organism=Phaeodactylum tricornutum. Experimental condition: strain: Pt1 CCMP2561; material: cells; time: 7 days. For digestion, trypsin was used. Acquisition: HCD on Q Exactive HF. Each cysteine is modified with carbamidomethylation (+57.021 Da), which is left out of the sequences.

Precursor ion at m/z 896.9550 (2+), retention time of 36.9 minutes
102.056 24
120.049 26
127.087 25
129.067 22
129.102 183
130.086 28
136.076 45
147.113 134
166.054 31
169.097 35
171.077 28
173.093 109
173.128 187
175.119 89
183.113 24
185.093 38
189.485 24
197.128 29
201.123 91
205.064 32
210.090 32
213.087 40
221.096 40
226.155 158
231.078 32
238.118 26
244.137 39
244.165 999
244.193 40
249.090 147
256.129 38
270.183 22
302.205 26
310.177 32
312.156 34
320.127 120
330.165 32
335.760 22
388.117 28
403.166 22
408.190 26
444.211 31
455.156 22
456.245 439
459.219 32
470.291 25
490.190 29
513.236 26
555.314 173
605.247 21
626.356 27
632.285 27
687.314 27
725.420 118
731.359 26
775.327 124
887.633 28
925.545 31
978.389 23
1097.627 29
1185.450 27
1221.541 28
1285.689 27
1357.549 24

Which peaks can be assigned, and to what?
147.113  y1 +K
244.165  y2 +P
456.245  y4 +PD
555.314  y5 +V
725.420  y7 +GI
1097.627  y11
1285.689  y13 +ST
173.093  b2 +TA
320.127  b3 +M(ox)
129.102  y1-H2O
130.086  y1-NH3
226.155  y2-H2O
256.129  b3-CH4SO
403.166  b4-H2O
444.211  b5-CH4SO
632.285  b7-CH4SO
173.128  TV-CO internal
183.113  TV-H2O internal
185.093  PD-CO internal
197.128  VP internal
201.123  TV internal
213.087  PD internal
221.096  M(ox)T-CO internal
231.078  M(ox)T-H2O internal
249.090  M(ox)T internal
270.183  VGI internal
312.156  VPD internal

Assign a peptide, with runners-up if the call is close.
1) TAM(ox)TSSTTATVGIVPDPK | 99%

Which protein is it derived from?
DUF6824 domain-containing protein (PTTT1_LOCUS39682, A0A8J9TA19), residues 190 to 207.